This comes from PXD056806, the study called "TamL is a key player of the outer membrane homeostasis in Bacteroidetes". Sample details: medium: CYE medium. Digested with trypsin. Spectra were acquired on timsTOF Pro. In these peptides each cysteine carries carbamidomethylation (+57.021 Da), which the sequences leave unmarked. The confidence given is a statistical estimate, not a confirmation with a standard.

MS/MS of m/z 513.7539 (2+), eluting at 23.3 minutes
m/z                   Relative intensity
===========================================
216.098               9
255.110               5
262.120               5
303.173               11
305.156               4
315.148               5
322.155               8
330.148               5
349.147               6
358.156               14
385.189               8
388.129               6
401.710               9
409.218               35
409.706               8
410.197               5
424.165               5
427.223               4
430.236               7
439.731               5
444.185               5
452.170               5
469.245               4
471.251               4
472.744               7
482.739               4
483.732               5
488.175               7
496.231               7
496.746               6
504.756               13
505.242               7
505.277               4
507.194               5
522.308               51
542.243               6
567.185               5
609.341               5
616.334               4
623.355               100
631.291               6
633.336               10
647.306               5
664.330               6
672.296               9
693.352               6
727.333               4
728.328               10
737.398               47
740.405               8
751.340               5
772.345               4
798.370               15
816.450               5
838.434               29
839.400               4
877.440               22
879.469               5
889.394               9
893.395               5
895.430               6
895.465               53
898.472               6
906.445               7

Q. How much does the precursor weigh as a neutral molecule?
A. 1025.493 Da, the result of (m/z minus 1.00728) times 2.

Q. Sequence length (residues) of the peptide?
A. 9 residues.

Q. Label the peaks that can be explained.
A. 409.22 -> y3; 522.31 -> y4; 623.36 -> y5; 737.40 -> y6; 838.43 -> y7; 895.47 -> y8; 505.28 -> y4-NH3; 303.17 -> y5-H2O++; 877.44 -> y8-H2O; 488.18 -> b5-NH3; 672.30 -> b7-NH3; 262.12 -> a3; 504.76 -> prec-H2O++; 505.24 -> prec-NH3++; 216.10 -> internal TN

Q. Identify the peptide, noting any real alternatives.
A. MGTNTIAYR [confident, 99%]

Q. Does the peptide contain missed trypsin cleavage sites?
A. Count: 0.

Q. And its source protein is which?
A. YaiO beta-barrel domain-containing protein (Fjoh_3923, A5FCY8), residues 298 to 306.

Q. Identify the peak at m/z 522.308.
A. The identity of the m/z 522.308 peak is y4: the last 4 residues (IAYR), charge 1+.

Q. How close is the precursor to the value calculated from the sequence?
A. theoretical_mz=513.7555; error=-3.1 ppm.